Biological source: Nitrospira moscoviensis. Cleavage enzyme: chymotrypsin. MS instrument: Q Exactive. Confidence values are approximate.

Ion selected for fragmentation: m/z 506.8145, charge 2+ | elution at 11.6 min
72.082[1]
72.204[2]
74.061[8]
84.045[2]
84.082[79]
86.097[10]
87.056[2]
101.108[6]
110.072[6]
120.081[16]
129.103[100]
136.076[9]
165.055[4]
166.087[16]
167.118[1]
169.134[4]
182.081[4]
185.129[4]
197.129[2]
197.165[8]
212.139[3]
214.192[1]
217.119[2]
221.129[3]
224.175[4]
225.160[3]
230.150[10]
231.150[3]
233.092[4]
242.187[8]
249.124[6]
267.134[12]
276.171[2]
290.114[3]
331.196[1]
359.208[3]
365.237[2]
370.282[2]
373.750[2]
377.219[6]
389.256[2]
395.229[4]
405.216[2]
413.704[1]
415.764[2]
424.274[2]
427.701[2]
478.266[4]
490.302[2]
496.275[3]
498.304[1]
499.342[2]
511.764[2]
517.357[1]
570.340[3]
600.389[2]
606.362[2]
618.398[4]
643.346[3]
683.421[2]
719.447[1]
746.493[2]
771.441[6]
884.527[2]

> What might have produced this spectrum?
  KLKFTKTF (prob. 0.99)

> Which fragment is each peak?
m/z 74.061: imm T
m/z 84.082: imm K-17
m/z 86.097: imm L/I
m/z 101.108: a1
m/z 120.081: imm F
m/z 166.087: y1
m/z 214.192: a2
m/z 224.175: b2-18
m/z 225.160: b2-17
m/z 242.187: b2
m/z 249.124: y2-18
m/z 267.134: y2
m/z 331.196: internal-TKT
m/z 365.237: b6-17^2+
m/z 370.282: b3
m/z 373.750: b6^2+
m/z 377.219: y3-18
m/z 389.256: internal-LKF
m/z 395.229: y3
m/z 415.764: b7-17^2+
m/z 424.274: b7^2+
m/z 478.266: y4-18
m/z 490.302: internal-LKFT
m/z 496.275: y4
m/z 498.304: precursor-17^2+
m/z 499.342: b4-18
m/z 600.389: b5-18
m/z 618.398: b5
m/z 643.346: y5
m/z 746.493: b6
m/z 771.441: y6
m/z 884.527: y7

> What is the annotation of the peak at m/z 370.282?
The ion at m/z 370.282 is b3, corresponding to the first 3 residues (KLK), charge 1+.